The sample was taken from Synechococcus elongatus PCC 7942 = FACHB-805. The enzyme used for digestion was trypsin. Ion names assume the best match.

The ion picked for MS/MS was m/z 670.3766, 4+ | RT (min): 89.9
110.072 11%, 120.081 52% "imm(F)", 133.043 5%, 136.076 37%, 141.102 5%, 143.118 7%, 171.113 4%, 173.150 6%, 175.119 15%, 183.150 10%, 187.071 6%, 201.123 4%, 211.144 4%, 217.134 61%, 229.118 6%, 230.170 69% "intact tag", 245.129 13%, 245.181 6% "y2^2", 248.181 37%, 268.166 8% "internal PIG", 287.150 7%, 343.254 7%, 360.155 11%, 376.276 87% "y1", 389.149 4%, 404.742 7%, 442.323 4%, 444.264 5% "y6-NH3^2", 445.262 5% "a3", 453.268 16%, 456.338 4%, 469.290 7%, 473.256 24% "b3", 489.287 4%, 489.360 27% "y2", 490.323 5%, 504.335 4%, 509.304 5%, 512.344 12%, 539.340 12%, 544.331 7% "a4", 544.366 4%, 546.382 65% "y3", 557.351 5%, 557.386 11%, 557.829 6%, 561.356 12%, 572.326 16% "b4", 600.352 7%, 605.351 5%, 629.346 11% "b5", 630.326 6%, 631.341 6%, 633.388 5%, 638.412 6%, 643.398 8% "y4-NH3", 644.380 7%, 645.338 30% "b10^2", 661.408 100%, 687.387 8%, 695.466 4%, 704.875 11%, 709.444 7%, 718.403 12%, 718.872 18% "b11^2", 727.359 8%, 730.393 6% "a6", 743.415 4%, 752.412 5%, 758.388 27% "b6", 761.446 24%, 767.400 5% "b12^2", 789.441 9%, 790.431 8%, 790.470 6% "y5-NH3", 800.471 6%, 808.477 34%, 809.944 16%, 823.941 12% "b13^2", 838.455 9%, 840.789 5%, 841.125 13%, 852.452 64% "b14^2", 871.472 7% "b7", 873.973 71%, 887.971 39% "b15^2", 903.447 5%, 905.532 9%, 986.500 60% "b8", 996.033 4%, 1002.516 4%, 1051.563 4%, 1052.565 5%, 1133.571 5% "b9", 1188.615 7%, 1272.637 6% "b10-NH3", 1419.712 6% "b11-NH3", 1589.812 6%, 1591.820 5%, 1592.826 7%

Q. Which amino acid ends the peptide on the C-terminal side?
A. K (lysine).

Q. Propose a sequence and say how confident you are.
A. (tmt)-GGEVGELDFRFPIGAPFNGLK(tmt)
P(correct): 0.99

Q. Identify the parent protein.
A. Probable zeta-carotene desaturase (zds, Q31N27), residues 90 to 110; number of other genes with the same peptide: 1.

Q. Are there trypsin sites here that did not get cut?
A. The count is 1, after R10.